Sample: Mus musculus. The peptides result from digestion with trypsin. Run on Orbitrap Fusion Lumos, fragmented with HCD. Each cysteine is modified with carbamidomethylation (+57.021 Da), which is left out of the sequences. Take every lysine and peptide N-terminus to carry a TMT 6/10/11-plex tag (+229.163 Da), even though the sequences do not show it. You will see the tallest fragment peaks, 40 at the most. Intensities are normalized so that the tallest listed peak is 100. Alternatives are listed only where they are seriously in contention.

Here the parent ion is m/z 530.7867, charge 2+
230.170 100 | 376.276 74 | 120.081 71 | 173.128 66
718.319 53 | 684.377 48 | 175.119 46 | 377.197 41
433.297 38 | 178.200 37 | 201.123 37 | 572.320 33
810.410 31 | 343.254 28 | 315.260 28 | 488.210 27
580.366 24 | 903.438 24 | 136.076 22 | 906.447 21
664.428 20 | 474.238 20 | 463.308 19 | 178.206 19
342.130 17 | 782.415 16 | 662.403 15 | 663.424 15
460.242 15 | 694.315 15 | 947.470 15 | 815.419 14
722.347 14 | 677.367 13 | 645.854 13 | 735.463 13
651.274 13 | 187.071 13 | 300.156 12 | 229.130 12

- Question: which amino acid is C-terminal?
  Arginine, symbol R.

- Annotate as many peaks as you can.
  {"175.119": "y1", "229.130": "y2-NH3", "230.170": "whole tag", "315.260": "a1", "342.130": "int. PED", "343.254": "b1", "377.197": "y3", "684.377": "b4", "718.319": "y6", "815.419": "b5"}

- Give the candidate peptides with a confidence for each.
  * LPEDMAR (confidence 95%)

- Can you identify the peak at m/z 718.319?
  mz=718.319; ion=y6; description=the last 6 residues (PEDMAR), charge 1+

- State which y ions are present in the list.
  y1, y3 and y6.

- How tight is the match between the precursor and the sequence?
  Calculated m/z: 530.7866; error: +0.3 ppm.

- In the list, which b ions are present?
  b1, b4 and b5.